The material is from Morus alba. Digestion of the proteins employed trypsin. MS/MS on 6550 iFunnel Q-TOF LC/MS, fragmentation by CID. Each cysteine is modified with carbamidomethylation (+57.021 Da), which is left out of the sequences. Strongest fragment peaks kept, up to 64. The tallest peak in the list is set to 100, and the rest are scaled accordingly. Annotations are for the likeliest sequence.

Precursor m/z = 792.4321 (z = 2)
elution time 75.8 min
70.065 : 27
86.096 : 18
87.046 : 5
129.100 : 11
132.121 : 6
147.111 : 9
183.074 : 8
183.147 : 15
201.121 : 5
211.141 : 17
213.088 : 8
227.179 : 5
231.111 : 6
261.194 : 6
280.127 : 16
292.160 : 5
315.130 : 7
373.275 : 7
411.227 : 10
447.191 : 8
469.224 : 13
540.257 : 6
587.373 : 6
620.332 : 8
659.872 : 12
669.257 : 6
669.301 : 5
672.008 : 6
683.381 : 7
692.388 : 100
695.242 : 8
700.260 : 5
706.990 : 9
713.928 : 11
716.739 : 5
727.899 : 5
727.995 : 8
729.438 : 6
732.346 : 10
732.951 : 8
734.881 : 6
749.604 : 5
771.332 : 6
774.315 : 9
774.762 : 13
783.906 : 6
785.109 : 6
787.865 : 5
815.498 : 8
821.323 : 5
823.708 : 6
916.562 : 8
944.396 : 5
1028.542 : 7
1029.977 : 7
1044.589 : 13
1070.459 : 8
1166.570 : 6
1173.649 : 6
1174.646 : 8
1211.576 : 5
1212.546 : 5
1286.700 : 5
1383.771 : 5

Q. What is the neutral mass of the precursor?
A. With 1.00728 as the proton mass, (m/z − 1.00728) × 2 = 1582.850 Da.

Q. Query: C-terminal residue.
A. Lysine, symbol K.

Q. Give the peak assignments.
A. 147.11 -> y1 +K | 373.28 -> y3 +LL | 587.37 -> y5 +DV | 1044.59 -> y9 | 1173.65 -> y10 +E | 1286.70 -> y11 +L | 1383.77 -> y12 +P | 692.39 -> y12++ | 727.90 -> y13++ +A | 411.23 -> b4 | 540.26 -> b5 +E | 669.30 -> b6 +E | 1211.58 -> b11 | 683.38 -> y12-H2O++ | 183.07 -> b2-H2O | 280.13 -> b3-H2O | 783.91 -> precursor-NH3++ | 183.15 -> PL-CO internal | 211.14 -> PL internal | 469.22 -> PLEE internal | 70.07 -> P immonium | 86.10 -> L/I immonium | 1174.65 -> y10 M+1

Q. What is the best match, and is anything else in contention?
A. EAPLEETNLDVLLK
Reliability: almost certain

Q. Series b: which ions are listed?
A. b4, b5, b6 and b11.

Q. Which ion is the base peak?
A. The annotation at m/z 692.388 is y12++, which stands for the last 12 residues (PLEETNLDVLLK), charge 2+.

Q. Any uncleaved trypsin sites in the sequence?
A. No missed sites.

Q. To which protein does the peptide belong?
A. VWFA domain-containing protein (L484_023908, W9R5A0, Morus notabilis), residues 39 to 52.